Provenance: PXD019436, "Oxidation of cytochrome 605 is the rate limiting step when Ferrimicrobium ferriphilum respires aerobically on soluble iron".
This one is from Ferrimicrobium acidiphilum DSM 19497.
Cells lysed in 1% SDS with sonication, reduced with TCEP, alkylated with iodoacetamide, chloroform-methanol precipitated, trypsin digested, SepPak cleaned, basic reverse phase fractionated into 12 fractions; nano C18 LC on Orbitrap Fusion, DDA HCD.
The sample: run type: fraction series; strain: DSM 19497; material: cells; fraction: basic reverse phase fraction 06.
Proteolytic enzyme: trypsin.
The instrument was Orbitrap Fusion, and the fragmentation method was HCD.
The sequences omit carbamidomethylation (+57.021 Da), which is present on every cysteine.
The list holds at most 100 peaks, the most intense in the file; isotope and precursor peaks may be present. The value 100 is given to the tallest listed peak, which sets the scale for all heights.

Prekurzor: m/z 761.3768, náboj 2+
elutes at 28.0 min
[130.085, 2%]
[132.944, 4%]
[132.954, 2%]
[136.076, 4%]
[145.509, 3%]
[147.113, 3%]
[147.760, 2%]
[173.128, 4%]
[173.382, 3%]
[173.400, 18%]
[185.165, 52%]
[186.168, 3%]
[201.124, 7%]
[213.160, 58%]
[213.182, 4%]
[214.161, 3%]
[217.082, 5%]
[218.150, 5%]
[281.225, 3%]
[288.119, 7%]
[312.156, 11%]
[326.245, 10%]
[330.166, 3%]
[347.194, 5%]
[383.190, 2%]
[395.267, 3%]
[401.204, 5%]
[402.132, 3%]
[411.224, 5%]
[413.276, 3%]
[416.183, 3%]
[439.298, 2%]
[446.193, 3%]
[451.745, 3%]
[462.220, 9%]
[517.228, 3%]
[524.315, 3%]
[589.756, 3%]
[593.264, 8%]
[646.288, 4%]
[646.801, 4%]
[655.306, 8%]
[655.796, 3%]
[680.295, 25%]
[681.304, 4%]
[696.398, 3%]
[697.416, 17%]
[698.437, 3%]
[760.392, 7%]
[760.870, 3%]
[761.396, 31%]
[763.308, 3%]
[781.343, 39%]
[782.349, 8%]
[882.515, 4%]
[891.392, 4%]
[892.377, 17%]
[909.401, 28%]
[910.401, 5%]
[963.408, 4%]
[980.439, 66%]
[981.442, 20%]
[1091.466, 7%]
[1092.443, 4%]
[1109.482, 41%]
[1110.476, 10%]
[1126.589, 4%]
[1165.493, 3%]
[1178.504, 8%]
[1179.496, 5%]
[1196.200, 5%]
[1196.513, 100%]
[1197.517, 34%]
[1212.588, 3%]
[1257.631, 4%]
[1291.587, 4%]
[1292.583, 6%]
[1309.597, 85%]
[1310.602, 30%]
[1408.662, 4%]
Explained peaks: [(1196.513, "y11"), (1309.597, "y12"), (980.439, "y9"), (213.160, "b2"), (185.165, "a2"), (1109.482, "y10"), (781.343, "y7"), (1197.517, "y11 isotope"), (1310.602, "y12 isotope"), (909.401, "y8"), (680.295, "y6"), (981.442, "y9 isotope"), (892.377, "y8-NH3"), (326.245, "b3"), (1110.476, "y10 isotope"), (462.220, "y4"), (593.264, "y5"), (655.306, "y12++"), (782.349, "y7 isotope"), (1178.504, "y11-H2O"), (201.124, "y2-NH3"), (1091.466, "y10-H2O"), (288.119, "internal SEA"), (1292.583, "y12-NH3"), (401.204, "internal LSEA"), (217.082, "internal SE"), (910.401, "y8 isotope"), (347.194, "y3"), (218.150, "y2"), (681.304, "y6 isotope"), (963.408, "y9-NH3"), (891.392, "y8-H2O"), (1291.587, "y12-H2O"), (1408.662, "y13"), (186.168, "a2 isotope"), (524.315, "b5-H2O"), (413.276, "b4"), (330.166, "y3-NH3"), (147.113, "y1"), (214.161, "b2 isotope"), (589.756, "y11-H2O++"), (395.267, "b4-H2O"), (130.085, "y1-NH3")]
Proposed peptide: LVLSEAQTSMN[+0.9840]EAK
Match confidence: 0.99
Mods: deamidation on N11 | Elemental formula: C63H108N16O25S | Monoisotopic mass: 1520.7392 Da | Share of listed intensity explained: 80% | Bond coverage: 13 of 13 | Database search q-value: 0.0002 | Source protein: DUF2017 domain-containing protein (FEAC_26390, A0A0D8FR40)